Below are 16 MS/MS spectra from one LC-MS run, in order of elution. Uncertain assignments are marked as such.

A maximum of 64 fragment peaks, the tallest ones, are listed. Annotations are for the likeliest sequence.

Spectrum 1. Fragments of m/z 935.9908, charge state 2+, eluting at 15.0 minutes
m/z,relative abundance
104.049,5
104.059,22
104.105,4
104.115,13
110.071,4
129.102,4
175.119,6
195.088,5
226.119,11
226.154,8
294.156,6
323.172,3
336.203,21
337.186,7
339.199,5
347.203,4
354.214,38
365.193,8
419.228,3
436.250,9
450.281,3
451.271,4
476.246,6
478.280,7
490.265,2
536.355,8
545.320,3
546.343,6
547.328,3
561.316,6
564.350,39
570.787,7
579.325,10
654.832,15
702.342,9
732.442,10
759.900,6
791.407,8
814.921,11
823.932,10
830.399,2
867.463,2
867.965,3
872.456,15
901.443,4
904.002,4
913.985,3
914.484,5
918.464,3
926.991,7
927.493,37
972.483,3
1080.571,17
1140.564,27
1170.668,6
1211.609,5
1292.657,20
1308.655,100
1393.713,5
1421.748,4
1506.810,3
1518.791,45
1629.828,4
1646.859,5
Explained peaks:
immonium H: 110.07
y1: 175.12
b2: 195.09
b3: 294.16
b4: 365.19
a5: 450.28
b5: 478.28
y4: 545.32
b6-H2O: 561.32
b6: 579.33
b13-H2O(2+): 654.83
b8: 791.41
y16(2+): 867.46
y16(2+) M+1: 867.97
parent-H2O(2+): 926.99
parent-NH3(2+): 927.49
y9: 1080.57
y11: 1292.66
b13-H2O: 1308.66
y12: 1393.71
y13: 1506.81
Putative peptide: HGVALTPDGPMHIKNQR
Confidence: very strong
Other possibilities: none close
Modified residues: none
Likely co-fragmented peptide: KPQPIPAPAAAQPEETAR, 2+, precursor 936.50. Ions: b2 226.15, y3 347.20, b3 354.21, b4 451.27, y4 476.25, b5 564.35, y6 702.34, b7 732.44, y7 830.40, y8 901.44, y9 972.48, y11 1140.56, b12 1170.67, y12 1211.61, y14 1421.75, y15 1518.79, y16 1646.86

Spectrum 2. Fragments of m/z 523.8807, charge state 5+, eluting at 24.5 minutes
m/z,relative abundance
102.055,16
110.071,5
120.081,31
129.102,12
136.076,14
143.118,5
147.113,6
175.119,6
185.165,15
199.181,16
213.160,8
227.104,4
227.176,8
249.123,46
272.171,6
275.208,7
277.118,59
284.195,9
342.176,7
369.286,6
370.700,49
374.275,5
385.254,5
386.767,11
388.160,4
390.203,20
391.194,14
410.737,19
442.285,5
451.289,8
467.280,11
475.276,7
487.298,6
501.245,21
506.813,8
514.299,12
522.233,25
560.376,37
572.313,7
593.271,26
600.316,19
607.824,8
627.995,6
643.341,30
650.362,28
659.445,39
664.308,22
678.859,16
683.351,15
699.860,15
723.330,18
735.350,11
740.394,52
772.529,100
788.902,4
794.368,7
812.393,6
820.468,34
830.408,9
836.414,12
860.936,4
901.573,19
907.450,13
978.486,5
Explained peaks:
immonium E: 102.06
immonium H: 110.07
immonium F: 120.08
immonium Y: 136.08
y1: 175.12
a2: 185.17
b2: 213.16
y10(2+): 572.31
y11(2+): 607.82
y12(2+): 643.34
y13(2+): 678.86
y15(2+): 788.90
y17(2+): 860.94
Putative peptide: IVEIKQSPGSGYAAAGRAEIFASHR
Confidence: strong
Other possibilities: none close
Modified residues: none
Likely co-fragmented peptide: FELVSVVKK, 2+, precursor 524.82. Ions: y1 147.11, y2 275.21, b2 277.12, y3 374.28, b3 390.20, y5 560.38, y6 659.45, y7 772.53, y8 901.57

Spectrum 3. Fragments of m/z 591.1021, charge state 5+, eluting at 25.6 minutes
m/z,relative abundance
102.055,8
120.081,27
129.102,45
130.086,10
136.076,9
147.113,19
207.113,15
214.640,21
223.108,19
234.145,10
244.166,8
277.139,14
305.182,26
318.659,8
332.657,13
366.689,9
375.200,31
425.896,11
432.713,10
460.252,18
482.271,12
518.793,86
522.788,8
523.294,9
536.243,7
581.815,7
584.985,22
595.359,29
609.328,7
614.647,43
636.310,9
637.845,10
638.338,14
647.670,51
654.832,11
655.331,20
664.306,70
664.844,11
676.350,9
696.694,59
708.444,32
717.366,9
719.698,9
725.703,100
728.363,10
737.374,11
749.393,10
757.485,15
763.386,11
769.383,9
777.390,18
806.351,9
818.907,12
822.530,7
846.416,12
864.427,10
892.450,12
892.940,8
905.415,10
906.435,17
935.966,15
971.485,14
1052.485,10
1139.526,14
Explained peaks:
immonium E: 102.06
immonium F: 120.08
y1-H2O: 129.10
y1-NH3: 130.09
immonium Y: 136.08
y1: 147.11
a2: 223.11
y2: 234.15
y3: 305.18
b5(2+): 332.66
FVQ internal: 375.20
b7(2+): 432.71
y9(2+): 518.79
b4: 536.24
y16(3+): 614.65
a5: 636.31
y17(3+): 647.67
b5: 664.31
PGHDLR internal: 676.35
y18(3+): 696.69
y19(3+): 725.70
a6: 749.39
b6: 777.39
b7-H2O: 846.42
b7: 864.43
Putative peptide: SYREQISFVQDRPGHDLRYAIDASK
Confidence: strong
Other possibilities: none close
Modified residues: none

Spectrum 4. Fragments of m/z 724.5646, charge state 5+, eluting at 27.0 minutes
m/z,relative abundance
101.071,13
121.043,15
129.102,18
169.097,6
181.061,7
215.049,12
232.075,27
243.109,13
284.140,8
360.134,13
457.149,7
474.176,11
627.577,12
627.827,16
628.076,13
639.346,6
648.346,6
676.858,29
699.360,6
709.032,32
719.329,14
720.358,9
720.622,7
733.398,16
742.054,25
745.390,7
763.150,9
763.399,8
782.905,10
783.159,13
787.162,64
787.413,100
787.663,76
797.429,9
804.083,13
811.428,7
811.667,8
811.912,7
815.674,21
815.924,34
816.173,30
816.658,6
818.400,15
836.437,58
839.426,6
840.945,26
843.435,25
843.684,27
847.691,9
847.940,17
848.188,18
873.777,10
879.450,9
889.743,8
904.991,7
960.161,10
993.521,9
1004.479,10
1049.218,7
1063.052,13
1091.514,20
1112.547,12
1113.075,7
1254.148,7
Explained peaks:
immonium Q: 101.07
b2-NH3: 215.05
b2: 232.08
b3: 360.13
b4-NH3: 457.15
b4: 474.18
y12-H2O(2+): 639.35
y12(2+): 648.35
y13(2+): 676.86
y20(3+): 709.03
y14(2+): 733.40
y21(3+): 742.05
y15(2+): 797.43
y22(3+): 804.08
y23(3+): 836.44
y16(2+): 840.95
y24(3+): 879.45
y17(2+): 904.99
y26(3+): 960.16
b18-H2O(2+): 1004.48
y29(3+): 1049.22
y20(2+): 1063.05
y23(2+): 1254.15
Putative peptide: CQQNPAVNKEPWVSNDKSQLGGFVYRPGVSSAR
Confidence: strong
Other possibilities: none close
Modified residues: none

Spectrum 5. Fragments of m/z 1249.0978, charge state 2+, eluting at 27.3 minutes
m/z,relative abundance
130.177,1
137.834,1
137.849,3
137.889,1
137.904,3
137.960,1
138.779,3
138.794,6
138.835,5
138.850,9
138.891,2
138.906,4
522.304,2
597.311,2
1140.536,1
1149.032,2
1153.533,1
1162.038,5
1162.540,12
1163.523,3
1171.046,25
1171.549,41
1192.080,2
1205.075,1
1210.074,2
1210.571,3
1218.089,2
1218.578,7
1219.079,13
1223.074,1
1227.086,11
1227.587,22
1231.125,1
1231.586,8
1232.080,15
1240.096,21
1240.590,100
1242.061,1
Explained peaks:
y4: 522.30
b6: 597.31
b20-NH3(2+): 1153.53
b20(2+): 1162.04
b20(2+) M+1: 1162.54
parent-H2O(2+): 1240.10
parent-NH3(2+): 1240.59
Putative peptide: QTPGGRPTNMNMNQYREFLSR
Confidence: weak
Other possibilities: none close

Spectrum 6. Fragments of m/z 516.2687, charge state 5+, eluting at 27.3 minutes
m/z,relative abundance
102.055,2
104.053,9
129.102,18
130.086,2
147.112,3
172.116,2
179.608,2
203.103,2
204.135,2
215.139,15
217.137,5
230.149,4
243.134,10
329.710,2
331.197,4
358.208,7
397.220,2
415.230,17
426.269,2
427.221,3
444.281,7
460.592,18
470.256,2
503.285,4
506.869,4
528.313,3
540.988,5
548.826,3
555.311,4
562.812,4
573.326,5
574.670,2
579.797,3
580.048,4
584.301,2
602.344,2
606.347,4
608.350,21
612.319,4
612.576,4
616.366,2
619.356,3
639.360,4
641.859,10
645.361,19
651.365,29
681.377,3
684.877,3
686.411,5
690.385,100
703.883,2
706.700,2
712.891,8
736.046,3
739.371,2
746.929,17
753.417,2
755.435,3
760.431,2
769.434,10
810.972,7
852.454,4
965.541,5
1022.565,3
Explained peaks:
immonium E: 102.06
immonium M: 104.05
y1-H2O: 129.10
y1-NH3: 130.09
y1: 147.11
a2: 217.14
y8(2+): 470.26
y5: 503.29
y10(2+): 562.81
y6: 616.37
y11(2+): 619.36
y12(2+): 684.88
y18(3+): 706.70
y7: 753.42
Putative peptide: MLQSHGYKTYMIGKWHLGLGEK
Confidence: strong
Other possibilities: none close
Modified residues: none
Likely co-fragmented peptide: IETTKIPADRIGELIGPGGK, 4+, precursor 517.05. Ions: y2 204.14, b2 243.13, y4 358.21, y5 415.23, y6 528.31, b5 573.33, b6 686.41

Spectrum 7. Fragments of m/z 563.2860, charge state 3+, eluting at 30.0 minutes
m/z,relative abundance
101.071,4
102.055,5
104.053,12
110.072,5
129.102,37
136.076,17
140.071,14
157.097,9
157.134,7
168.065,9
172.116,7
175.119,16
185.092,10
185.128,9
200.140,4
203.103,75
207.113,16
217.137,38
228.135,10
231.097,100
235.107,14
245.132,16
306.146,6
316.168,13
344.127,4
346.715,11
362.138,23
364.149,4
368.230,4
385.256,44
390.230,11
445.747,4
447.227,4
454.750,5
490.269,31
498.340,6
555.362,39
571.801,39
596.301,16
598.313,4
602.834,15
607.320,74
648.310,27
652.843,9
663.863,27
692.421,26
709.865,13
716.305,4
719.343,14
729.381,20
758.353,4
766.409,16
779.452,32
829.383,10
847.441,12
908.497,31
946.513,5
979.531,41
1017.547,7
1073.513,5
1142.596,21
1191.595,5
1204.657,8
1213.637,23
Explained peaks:
immonium E: 102.06
immonium M: 104.05
immonium H: 110.07
immonium Y: 136.08
IA-CO internal: 157.13
y1: 175.12
IA internal: 185.13
a2: 203.10
AY-CO internal: 207.11
MI-CO internal: 217.14
b2: 231.10
AY internal: 235.11
MI internal: 245.13
AYA internal: 306.15
MIA internal: 316.17
b3-H2O: 344.13
y6(2+): 346.72
b3: 362.14
YAE internal: 364.15
y3-NH3: 368.23
y3: 385.26
y7(2+): 390.23
y8-H2O(2+): 445.75
y8(2+): 454.75
y9(2+): 490.27
y4: 498.34
y5: 555.36
y10(2+): 571.80
y11-H2O(2+): 598.31
y11(2+): 607.32
y12(2+): 663.86
y6: 692.42
y13(2+): 729.38
y7: 779.45
y8: 908.50
y9: 979.53
y10: 1142.60
y11: 1213.64
Putative peptide: TEMIAYAESHGIPIR
Confidence: very strong
Other possibilities: none close
Modified residues: none

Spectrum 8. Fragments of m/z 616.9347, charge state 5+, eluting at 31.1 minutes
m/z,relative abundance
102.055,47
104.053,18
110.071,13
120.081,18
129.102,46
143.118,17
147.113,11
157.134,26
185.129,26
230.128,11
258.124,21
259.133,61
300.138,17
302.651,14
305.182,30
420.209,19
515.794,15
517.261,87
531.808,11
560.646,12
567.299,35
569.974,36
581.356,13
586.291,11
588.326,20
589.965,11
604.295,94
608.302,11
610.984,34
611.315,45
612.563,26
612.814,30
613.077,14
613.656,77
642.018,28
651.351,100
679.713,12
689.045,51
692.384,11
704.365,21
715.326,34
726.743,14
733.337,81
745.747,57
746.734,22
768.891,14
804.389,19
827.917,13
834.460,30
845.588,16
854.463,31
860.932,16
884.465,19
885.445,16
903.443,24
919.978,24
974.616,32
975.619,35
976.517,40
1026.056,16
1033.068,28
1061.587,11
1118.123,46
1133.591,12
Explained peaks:
immonium E: 102.06
immonium M: 104.05
immonium H: 110.07
y1-H2O: 129.10
y1: 147.11
a2: 157.13
b2: 185.13
y5(2+): 259.13
y6(2+): 302.65
y3: 305.18
y4: 420.21
y5: 517.26
b15(3+): 569.97
y6-H2O: 586.29
y6: 604.30
b16(3+): 613.66
b17(3+): 651.35
b18(3+): 689.05
y7-H2O: 715.33
b19(3+): 726.74
y7: 733.34
b20(3+): 745.75
b15(2+): 854.46
y9: 903.44
b16(2+): 919.98
b17(2+): 976.52
b18(2+): 1033.07
b20(2+): 1118.12
Putative peptide: IASAIARKNKWMAEHMLLLGIESPDGTK
Confidence: strong
Other possibilities: none close
Modified residues: none

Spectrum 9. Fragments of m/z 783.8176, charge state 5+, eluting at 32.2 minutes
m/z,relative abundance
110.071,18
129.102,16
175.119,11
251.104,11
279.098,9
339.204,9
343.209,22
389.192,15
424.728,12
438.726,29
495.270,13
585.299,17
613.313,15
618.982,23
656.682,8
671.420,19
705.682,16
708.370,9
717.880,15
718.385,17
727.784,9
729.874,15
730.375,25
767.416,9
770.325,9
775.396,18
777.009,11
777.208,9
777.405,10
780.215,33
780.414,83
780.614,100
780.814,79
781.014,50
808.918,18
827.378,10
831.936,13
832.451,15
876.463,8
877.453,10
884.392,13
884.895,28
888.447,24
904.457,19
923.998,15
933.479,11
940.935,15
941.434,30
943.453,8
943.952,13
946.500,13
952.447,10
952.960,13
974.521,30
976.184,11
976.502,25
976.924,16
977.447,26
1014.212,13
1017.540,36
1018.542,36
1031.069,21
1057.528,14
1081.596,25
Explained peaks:
immonium H: 110.07
y1: 175.12
b8(2+): 389.19
b9(2+): 438.73
b10(2+): 495.27
b17(3+): 585.30
b18(3+): 618.98
b19(3+): 656.68
y6: 671.42
y12(2+): 717.88
y13(2+): 775.40
parent-H2O(5+): 780.22
parent-NH3(5+): 780.41
parent-NH3(5+) M+1: 780.61
parent-NH3(5+) M+2: 780.81
parent-NH3(5+) M+3: 781.01
b16(2+): 808.92
y14(2+): 831.94
b17(2+): 877.45
y16(2+): 924.00
y25(3+): 933.48
y17(2+): 974.52
y26(3+): 976.18
y18(2+): 1031.07
y19(2+): 1081.60
Putative peptide: GGSRPHANVLKDNGNVHTLTAILDFDRMVDGKPTLR
Confidence: strong
Other possibilities: none close
Modified residues: none
Likely co-fragmented peptide: DYVIRQELPLQSNDPMNAVDLDTAQKR, 4+, precursor 783.15. Ions: b2 279.10, y6 718.39, b7 904.46, y8 946.50, b8 1017.54

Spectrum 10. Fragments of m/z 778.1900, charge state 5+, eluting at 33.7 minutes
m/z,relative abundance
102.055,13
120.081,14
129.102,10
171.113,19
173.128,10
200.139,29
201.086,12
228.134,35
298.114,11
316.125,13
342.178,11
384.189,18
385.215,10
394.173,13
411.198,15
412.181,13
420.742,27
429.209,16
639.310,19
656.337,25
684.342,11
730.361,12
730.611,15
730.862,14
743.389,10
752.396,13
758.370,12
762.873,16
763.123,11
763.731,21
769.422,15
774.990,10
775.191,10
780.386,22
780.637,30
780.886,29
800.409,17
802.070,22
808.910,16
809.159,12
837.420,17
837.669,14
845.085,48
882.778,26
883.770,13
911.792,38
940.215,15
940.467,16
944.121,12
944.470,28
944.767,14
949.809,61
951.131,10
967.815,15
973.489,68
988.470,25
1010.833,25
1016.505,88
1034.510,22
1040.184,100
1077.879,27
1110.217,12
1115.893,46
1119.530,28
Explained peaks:
immonium E: 102.06
immonium F: 120.08
b2: 171.11
a3: 200.14
AE internal: 201.09
b3: 228.13
GGNS internal: 316.13
b4: 342.18
y3-NH3: 385.22
b5-H2O: 411.20
b5-NH3: 412.18
y7(2+): 420.74
b5: 429.21
b7-NH3: 639.31
b7: 656.34
b8-NH3: 752.40
y18(3+): 763.73
b8: 769.42
y19(3+): 802.07
y20(3+): 845.09
y21(3+): 882.78
y22(3+): 911.79
y23(3+): 949.81
y24(3+): 973.49
y25(3+): 1016.51
y26(3+): 1040.18
y27(3+): 1077.88
y28(3+): 1115.89
Putative peptide: IGGNSINLAEANSLEDFKSRENVYFYDRAPNLNR
Confidence: strong
Other possibilities: none close
Modified residues: none

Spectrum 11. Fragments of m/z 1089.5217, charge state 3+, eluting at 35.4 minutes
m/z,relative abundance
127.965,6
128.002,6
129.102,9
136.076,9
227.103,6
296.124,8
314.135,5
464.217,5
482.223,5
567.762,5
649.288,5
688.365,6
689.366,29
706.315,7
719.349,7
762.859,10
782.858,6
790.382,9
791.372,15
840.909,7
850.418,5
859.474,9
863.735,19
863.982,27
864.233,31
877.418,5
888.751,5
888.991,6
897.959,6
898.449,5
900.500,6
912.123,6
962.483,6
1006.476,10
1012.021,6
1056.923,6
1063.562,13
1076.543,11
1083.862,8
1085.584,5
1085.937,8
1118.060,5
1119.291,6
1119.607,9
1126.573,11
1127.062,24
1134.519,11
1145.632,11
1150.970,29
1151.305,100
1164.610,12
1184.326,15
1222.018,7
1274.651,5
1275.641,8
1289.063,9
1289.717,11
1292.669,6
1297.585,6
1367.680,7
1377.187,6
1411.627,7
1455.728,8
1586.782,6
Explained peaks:
y1-H2O: 129.10
immonium Y: 136.08
y4: 464.22
b11(2+): 567.76
b12(2+): 649.29
y6: 689.37
b13(2+): 706.32
b7: 719.35
b14(2+): 762.86
b15-NH3(2+): 782.86
b8: 790.38
b15(2+): 791.37
b16(2+): 840.91
y8: 859.47
b9: 877.42
y10: 1063.56
parent-NH3(3+): 1083.86
b11: 1134.52
y11: 1164.61
y12-H2O: 1274.65
y12-NH3: 1275.64
y12: 1292.67
b12: 1297.59
b13: 1411.63
y13: 1455.73
y14: 1586.78
Putative peptide: RAAAEGYASEQYNLGVMYQTGFGLPKDMAK
Confidence: strong
Other possibilities: none close
Modified residues: none

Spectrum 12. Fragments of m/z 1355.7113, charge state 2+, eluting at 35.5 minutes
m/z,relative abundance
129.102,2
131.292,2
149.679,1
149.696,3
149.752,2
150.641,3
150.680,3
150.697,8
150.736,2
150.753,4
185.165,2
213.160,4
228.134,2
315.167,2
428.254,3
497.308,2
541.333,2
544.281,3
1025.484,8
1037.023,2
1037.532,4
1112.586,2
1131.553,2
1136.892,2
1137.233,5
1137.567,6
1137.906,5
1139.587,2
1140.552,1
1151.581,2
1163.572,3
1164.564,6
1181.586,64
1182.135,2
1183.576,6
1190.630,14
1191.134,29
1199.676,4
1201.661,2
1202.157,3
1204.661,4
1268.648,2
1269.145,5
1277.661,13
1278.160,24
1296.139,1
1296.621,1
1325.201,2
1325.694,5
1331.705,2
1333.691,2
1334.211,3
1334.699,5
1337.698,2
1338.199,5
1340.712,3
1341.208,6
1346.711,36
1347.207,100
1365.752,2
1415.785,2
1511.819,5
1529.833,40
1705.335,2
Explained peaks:
b5: 544.28
y9-H2O: 1163.57
y9-NH3: 1164.56
y9: 1181.59
y20-NH3(2+): 1182.14
y20(2+): 1190.63
y20(2+) M+1: 1191.13
b22(2+): 1268.65
b22(2+) M+1: 1269.15
y10: 1296.62
parent-H2O(2+): 1346.71
parent-NH3(2+): 1347.21
b14-H2O: 1511.82
b14: 1529.83
Putative peptide: SKDGRPVTLYILADPWGSPYRYR
Confidence: weak
Other possibilities: none close

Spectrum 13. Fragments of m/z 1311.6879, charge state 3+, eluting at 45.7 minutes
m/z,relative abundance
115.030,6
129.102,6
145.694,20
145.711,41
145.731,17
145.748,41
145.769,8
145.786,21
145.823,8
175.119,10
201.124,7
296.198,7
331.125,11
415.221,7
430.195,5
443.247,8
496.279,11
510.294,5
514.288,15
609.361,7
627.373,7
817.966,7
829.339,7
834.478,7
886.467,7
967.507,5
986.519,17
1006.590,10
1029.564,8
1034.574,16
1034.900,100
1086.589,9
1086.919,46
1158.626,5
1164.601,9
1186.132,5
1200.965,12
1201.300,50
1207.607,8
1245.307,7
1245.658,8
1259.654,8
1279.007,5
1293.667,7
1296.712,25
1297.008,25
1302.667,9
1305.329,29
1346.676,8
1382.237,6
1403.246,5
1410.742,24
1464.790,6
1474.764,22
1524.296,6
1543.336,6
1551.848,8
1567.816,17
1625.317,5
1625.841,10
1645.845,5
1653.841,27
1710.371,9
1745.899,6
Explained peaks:
y1-H2O: 129.10
b2: 201.12
b3-H2O: 296.20
TIEA internal: 415.22
DSVQ internal: 430.20
b4: 443.25
b5-H2O: 496.28
b5: 514.29
b6-H2O: 609.36
b6: 627.37
y13(2+): 817.97
b10-H2O: 967.51
y8: 1006.59
y20(2+): 1186.13
y24(2+): 1382.24
y25(2+): 1410.74
y26(2+): 1474.76
y27(2+): 1524.30
y28(2+): 1567.82
y29(2+): 1625.32
y30(2+): 1653.84
y31(2+): 1710.37
y32(2+): 1745.90
Putative peptide: VTIEALGDSVQGGSTFSEALAQHPRIFDRLFVNMVK
Confidence: strong
Other possibilities: none close
Modified residues: none

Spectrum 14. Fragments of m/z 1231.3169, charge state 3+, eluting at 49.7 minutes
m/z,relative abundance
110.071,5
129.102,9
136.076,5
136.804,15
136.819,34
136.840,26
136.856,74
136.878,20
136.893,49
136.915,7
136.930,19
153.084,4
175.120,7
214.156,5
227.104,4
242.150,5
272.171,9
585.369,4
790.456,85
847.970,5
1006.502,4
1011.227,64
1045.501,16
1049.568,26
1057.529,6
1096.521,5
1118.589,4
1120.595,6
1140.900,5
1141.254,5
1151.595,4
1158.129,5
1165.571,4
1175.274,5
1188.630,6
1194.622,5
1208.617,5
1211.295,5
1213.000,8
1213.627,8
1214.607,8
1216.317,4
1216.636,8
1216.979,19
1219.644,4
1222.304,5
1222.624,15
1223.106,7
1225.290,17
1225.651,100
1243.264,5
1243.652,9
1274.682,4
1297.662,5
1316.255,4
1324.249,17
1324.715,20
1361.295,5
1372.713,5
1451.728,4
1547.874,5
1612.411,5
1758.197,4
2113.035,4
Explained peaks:
immonium H: 110.07
immonium Y: 136.08
y1: 175.12
IGA internal: 242.15
y2: 272.17
y14(2+): 790.46
y15(2+): 847.97
b9: 1045.50
parent-NH3(3+): 1225.65
b19: 2113.04
Putative peptide: LGYPDDLRDYGIGAQILHDLGANQLRLLTNNPR
Confidence: weak
Other possibilities: none close

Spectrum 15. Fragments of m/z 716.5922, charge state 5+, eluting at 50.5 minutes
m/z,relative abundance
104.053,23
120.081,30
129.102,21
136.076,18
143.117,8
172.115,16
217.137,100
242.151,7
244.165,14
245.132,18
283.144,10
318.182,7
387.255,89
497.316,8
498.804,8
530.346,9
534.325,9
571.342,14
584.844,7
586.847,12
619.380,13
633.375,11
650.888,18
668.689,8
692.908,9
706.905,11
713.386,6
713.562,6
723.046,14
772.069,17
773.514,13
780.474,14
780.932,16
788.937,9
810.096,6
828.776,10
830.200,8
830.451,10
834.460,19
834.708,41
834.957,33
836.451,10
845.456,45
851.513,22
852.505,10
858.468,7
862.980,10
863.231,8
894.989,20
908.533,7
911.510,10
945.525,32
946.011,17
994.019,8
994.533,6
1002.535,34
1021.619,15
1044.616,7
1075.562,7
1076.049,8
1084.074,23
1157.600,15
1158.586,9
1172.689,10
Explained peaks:
immonium M: 104.05
immonium F: 120.08
y1-H2O: 129.10
immonium Y: 136.08
a2: 217.14
IAG internal: 242.15
y2: 244.17
b2: 245.13
GLF internal: 318.18
y6(2+): 387.26
IRIF internal: 530.35
b5: 571.34
y11(2+): 586.85
b12(2+): 633.38
y12(2+): 650.89
y18(3+): 668.69
b13(2+): 706.91
y19(3+): 723.05
y20(3+): 772.07
y6: 773.51
y14(2+): 780.93
y22(3+): 828.78
b15-H2O(2+): 836.45
b15(2+): 845.46
y16(2+): 894.99
b8: 911.51
b17(2+): 945.53
y18-NH3(2+): 994.02
y18(2+): 1002.54
y9: 1044.62
b19(2+): 1075.56
y19(2+): 1084.07
y20(2+): 1157.60
y11: 1172.69
Putative peptide: MIGLRPKDIAGLFYNTVEMEKGAVGDIRIFPK
Confidence: very strong
Other possibilities: none close
Modified residues: none

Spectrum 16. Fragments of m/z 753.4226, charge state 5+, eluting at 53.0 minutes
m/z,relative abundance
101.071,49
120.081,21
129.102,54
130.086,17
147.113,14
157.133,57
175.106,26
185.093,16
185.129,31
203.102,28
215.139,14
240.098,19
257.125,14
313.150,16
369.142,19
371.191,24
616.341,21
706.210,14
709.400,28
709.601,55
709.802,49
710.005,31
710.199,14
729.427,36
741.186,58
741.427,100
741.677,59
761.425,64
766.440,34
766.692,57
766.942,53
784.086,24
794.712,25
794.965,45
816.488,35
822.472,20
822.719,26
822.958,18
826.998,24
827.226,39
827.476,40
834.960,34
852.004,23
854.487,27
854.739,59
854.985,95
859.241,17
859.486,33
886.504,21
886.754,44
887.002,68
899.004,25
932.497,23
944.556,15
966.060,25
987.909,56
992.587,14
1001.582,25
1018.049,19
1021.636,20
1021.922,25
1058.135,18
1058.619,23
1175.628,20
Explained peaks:
immonium Q: 101.07
immonium F: 120.08
y1-H2O: 129.10
y1-NH3: 130.09
y1: 147.11
a2: 175.11
b2-H2O: 185.09
b2: 203.10
b3-H2O: 313.15
y14(2+): 761.43
y15(2+): 834.96
y16(2+): 899.00
y27(3+): 987.91
Putative peptide: TTQQELTPELIRAALTTVKFPGFSRDIVSFGLVK
Confidence: weak
Other possibilities: none close

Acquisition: The sample was obtained from Akkermansia muciniphila ATCC BAA-835. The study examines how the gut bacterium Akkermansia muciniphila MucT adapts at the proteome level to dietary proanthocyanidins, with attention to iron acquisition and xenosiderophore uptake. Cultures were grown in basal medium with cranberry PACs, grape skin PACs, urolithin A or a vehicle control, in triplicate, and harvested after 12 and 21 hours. Sample conditions: strain: MucT (ATCC BAA-835); material: cells; medium: basal medium; treatment: vehicle control; time: 12 h. Protein digestion was performed with trypsin. MS2 spectra: HCD, acquired on Orbitrap Exploris 480.